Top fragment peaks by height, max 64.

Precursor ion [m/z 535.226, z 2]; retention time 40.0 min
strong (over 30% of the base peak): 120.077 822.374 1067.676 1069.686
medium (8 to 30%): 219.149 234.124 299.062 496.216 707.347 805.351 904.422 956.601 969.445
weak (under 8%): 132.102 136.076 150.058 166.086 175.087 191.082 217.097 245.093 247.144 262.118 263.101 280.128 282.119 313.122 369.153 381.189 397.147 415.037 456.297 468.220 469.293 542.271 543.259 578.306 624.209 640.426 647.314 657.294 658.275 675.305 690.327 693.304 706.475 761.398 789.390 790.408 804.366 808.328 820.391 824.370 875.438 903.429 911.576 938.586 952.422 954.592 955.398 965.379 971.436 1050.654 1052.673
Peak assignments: 150.058 = y1, 313.122 = y2, 693.304 = y6, 808.328 = y7, 955.398 = y8, 262.118 = b2, 245.093 = b2-NH3, 234.124 = a2, 136.076 = immonium Y
Sequences that fit: {"NFDGSHVYM": "90%"}
Mods: none; Calculated mass: 1068.4335 Da; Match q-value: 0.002; Organism: Homo sapiens; Precursor neutral mass: 1068.437 Da; Residues the ladder does not order: G4-V7
Probable co-eluting peptide: VFDERAANF, charge 2, m/z 534.76; its peaks: 166.086 = y1, 247.144 = b2, 280.128 = y2, 578.306 = y5, 647.314 = b5, 707.347 = y6, 789.390 = b7, 822.374 = y7, 903.429 = b8, 969.445 = y8

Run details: The sample was taken from Homo sapiens. Experimental condition: strain: C1R.B*07:02; material: B-lymphoblastoid cells; genotype: transfected with HLA-B*07:02; treatment: uninfected; extract: HLA class I peptides immunopurified with W6/32 antibody; fraction: pool 5. The peptides went into the measurement without being digested by a protease. Source instrument: Q Exactive.